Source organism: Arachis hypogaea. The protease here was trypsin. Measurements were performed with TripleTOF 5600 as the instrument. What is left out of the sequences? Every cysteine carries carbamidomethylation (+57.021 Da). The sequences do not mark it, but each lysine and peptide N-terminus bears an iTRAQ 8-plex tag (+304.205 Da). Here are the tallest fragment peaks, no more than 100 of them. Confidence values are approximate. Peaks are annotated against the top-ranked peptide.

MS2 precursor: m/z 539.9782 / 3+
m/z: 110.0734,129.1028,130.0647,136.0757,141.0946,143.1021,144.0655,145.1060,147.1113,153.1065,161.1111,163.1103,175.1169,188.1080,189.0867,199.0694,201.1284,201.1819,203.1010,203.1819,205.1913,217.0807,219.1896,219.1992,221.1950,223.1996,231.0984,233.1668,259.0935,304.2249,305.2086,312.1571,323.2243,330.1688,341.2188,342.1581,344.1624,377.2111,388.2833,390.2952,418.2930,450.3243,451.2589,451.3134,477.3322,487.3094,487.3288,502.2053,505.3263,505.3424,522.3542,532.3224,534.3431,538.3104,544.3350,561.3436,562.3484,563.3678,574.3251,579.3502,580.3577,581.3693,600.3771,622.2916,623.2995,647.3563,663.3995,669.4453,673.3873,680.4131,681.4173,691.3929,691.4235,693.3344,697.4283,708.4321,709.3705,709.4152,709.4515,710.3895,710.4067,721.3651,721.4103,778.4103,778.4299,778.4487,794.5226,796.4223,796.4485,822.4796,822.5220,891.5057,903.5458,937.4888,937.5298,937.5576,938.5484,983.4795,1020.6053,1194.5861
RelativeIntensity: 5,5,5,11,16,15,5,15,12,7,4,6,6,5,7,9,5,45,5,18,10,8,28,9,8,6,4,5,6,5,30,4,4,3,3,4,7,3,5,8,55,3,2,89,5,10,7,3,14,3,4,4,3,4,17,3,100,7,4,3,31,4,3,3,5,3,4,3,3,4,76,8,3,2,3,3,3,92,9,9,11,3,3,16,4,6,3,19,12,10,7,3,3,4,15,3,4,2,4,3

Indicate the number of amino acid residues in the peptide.
Residue count: 9.

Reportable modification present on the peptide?
Nope.

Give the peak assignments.
y1 (451.3134); y2 (580.3577); y3 (681.4173); y4 (796.4223); b1 (418.2930); b2 (505.3263); b3 (562.3484); b4 (709.4152); b6 (937.5298); y3-H2O (663.3995); y4-H2O (778.4299); y5-H2O (891.5057); b2-H2O (487.3094); b3-H2O (544.3350); a1 (390.2952); a2 (477.3322); int. DT-CO (189.0867); int. DT-H2O (199.0694); int. TE-CO (203.1010); int. DT (217.0807); int. TE (231.0984); cleaved tag (305.2086)

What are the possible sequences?
LSGFIDTEK
Probability: 0.99

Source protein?
SLH domain-containing protein (Ahy_B05g073956, A0A444YXI4), residues 575 to 583 (not unique: other genes encoding it, 1).

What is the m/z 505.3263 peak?
At m/z 505.3263: b2, corresponding to the first 2 residues (LS), charge 1+.